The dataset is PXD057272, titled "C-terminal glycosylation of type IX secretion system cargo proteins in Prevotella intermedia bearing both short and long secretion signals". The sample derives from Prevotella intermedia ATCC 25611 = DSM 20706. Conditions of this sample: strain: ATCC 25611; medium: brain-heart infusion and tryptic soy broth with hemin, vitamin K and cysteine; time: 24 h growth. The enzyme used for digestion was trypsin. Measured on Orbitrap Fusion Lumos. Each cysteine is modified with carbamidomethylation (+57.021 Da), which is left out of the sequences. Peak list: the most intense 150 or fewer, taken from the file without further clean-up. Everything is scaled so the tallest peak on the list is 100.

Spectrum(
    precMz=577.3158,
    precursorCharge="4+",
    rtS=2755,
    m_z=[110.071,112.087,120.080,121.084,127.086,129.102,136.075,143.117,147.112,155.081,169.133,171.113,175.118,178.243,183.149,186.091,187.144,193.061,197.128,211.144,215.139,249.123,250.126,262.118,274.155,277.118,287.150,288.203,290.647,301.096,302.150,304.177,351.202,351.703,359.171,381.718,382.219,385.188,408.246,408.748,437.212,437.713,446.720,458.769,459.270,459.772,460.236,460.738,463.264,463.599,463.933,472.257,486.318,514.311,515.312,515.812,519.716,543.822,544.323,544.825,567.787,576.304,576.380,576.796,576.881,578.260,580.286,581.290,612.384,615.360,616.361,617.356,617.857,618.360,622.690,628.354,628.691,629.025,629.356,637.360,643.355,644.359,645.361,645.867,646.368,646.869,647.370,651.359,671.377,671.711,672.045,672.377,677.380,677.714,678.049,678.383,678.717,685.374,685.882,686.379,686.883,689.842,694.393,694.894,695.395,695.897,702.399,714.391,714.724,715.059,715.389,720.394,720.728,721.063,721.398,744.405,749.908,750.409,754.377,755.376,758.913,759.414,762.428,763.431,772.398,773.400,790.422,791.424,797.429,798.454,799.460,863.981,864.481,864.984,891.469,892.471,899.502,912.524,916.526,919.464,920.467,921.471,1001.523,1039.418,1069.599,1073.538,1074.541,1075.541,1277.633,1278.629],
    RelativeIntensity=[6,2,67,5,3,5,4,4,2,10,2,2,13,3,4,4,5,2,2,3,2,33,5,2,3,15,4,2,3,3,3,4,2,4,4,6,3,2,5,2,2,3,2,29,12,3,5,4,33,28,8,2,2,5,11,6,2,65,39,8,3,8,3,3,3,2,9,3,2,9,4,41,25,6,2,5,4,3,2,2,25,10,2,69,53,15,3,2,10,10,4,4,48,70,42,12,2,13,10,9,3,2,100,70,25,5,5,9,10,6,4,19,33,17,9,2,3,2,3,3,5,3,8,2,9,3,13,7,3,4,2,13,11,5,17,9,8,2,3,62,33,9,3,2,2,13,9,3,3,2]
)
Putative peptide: FEFRPLEPGFGITIGNSLRR
Estimated confidence: confident, 99%
Other contenders: none found
Chemical formula: C106H164N30O28
Precursor mass error: +0.4 ppm
Bond coverage: 14 of 19
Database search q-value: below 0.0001
Organism: Prevotella intermedia
Precursor neutral mass: 2305.234 Da
Order not shown by the fragments: P5-L6, G15-R19
Marked peaks: 112.087 (Imm-R-17), 120.080 (Imm-F), 121.084 (Imm-F+i), 127.086 (int PG-28), 143.117 (int GI-28), 155.081 (int PG), 171.113 (int GI), 175.118 (y1), 183.149 (int PL-28), 187.144 (int IT-28), 197.128 (int IT-18), 211.144 (int PL), 215.139 (int IT), 249.123 (a2), 250.126 (a2+i), 262.118 (int GFG), 277.118 (b2), 290.647 (b4^2), 302.150 (int PGF), 304.177 (int FR), 351.703 (y6^2), 359.171 (int PGFG), 408.246 (y7^2), 408.748 (y7^2+i), 458.769 (y8^2), 459.270 (y8^2+i), 459.772 (y8^2+2i), 460.236 (b7^2), 460.738 (b7^2+i), 463.264 (y13^3), 463.599 (y13^3+i), 463.933 (y13^3+2i), 472.257 (int PGFGI), 514.311 (y4-17), 515.312 (y9^2), 515.812 (y9^2+i), 543.822 (y10^2), 544.323 (y10^2+i), 544.825 (y10^2+2i), 580.286 (b4), 581.290 (b4+i), 617.356 (y11^2), 617.857 (y11^2+i), 618.360 (y11^2+2i), 628.354 (y17^3), 628.691 (y17^3+i), 629.025 (y17^3+2i), 629.356 (y17^3+3i), 645.867 (y12^2), 646.368 (y12^2+i), 646.869 (y12^2+2i), 647.370 (y12^2+3i), 677.380 (y18^3), 677.714 (y18^3+i), 678.049 (y18^3+2i), 678.383 (y18^3+3i), 685.374 (y6-17), 686.379 (y6-17+i), 694.393 (y13^2), 694.894 (y13^2+i), 695.395 (y13^2+2i), 695.897 (y13^2+3i), 702.399 (y6), 720.394 (y19^3), 720.728 (y19^3+i), 721.063 (y19^3+2i), 721.398 (y19^3+3i), 749.908 (y14-18^2), 750.409 (y14-18^2+i), 758.913 (y14^2), 759.414 (y14^2+i), 762.428 (a6), 763.431 (a6+i), 790.422 (b6), 791.424 (b6+i), 798.454 (y7-17), 799.460 (y7-17+i), 863.981 (y16^2), 864.481 (y16^2+i), 864.984 (y16^2+2i), 891.469 (a7), 892.471 (a7+i), 899.502 (y8-17), 916.526 (y8), 919.464 (b7), 920.467 (b7+i), 921.471 (b7+2i), 1073.538 (b9), 1074.541 (b9+i), 1075.541 (b9+2i), 1277.633 (b11), 1278.629 (b11+i)